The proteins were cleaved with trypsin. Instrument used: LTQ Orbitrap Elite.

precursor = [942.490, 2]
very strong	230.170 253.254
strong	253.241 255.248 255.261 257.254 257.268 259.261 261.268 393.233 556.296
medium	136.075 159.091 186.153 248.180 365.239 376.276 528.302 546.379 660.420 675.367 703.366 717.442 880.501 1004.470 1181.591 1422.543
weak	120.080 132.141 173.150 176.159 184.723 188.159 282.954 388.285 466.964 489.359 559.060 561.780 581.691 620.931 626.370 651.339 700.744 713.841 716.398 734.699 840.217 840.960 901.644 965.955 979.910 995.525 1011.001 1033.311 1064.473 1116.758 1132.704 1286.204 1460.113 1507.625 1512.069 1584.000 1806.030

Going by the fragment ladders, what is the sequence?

In neutral form, the 2+ precursor at m/z 942.490 has a mass of 1882.965 Da.

y ions read from the C-terminal end; the starting point is water plus a proton (19.018):
y1 376.276: +357.258 = K(+229.16)
y2 489.359: +113.083 = L/I
y3 546.379: +57.020 = G
y4 660.420: +114.041 = N
y5 717.442: +57.022 = G
y6 880.501: +163.059 = Y
y7 995.525: +115.024 = D
Interval from the last y ion to the full peptide (MH+): 888.45 = an unread stretch

Starting from a proton (1.007), the b series reads from the N-terminus:
b1 393.233: +392.226 = Y with the terminal +229.16
b2 556.296: +163.063 = Y
b3 703.366: +147.070 = F
b5 1004.470: +301.104 = a gap that may be D + W (this step gives no order)

Between the cleavages of b 703.366 and y 995.525, by the precursor mass: 186.09 = W

Peptide match (tmt)-YYFWDYGNGLK(tmt); calc. mass 1882.966 Da. The mass differences alone cannot distinguish L from I.

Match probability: 0.99
Peaks accounted for: 120.080 -> immonium F; 136.075 -> immonium Y; 159.091 -> immonium W; 230.170 -> whole tag; 365.239 -> a1; 376.276 -> y1; 393.233 -> b1; 489.359 -> y2; 528.302 -> a2; 546.379 -> y3; 556.296 -> b2; 660.420 -> y4; 675.367 -> a3; 703.366 -> b3; 717.442 -> y5; 880.501 -> y6; 995.525 -> y7; 1004.470 -> b5